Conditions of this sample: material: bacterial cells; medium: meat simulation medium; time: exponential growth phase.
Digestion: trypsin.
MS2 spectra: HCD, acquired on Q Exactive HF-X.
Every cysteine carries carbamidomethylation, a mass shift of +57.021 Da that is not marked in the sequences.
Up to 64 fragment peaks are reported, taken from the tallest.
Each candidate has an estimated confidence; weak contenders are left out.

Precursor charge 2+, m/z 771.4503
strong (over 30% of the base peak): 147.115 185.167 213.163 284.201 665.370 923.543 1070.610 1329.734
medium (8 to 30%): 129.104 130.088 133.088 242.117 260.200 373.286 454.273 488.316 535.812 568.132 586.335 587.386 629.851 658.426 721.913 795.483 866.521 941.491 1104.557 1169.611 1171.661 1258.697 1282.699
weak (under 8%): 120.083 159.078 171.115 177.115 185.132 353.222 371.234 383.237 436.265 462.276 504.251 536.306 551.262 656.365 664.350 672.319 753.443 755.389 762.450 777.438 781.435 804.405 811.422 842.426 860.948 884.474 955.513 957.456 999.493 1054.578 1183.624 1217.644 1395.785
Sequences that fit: {"VLASTFGAHAVDLLK": "99%"}
Modified residues: none
Chemical formula: C71H116N18O20
Precursor mass error: +16.0 ppm
Bond coverage: 14 of 14
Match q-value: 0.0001
Measured neutral mass: 1540.886 Da
Order taken from the database: none
Ions assigned:
  120.083 imm(F)
  129.104 y1-H2O+
  130.088 y1-NH3+
  147.115 y1+
  159.078 internal-AS
  171.115 internal-AV
  185.132 internal-LA
  185.167 a2+
  213.163 b2+
  260.200 y2+
  284.201 b3+
  353.222 b4-H2O+
  371.234 b4+
  373.286 y3+
  454.273 b5-H2O+
  462.276 y9++
  488.316 y4+
  535.812 y10++
  586.335 y11++
  587.386 y5+
  629.851 y12++
  656.365 y13-H2O++
  658.426 y6+
  665.370 y13++
  721.913 y14++
  762.450 p-H2O++
  795.483 y7+
  866.521 y8+
  884.474 b9+
  923.543 y9+
  955.513 b10+
  1054.578 b11+
  1070.610 y10+
  1169.611 b12+
  1171.661 y11+
  1258.697 y12+
  1282.699 b13+
  1329.734 y13+
  1395.785 b14+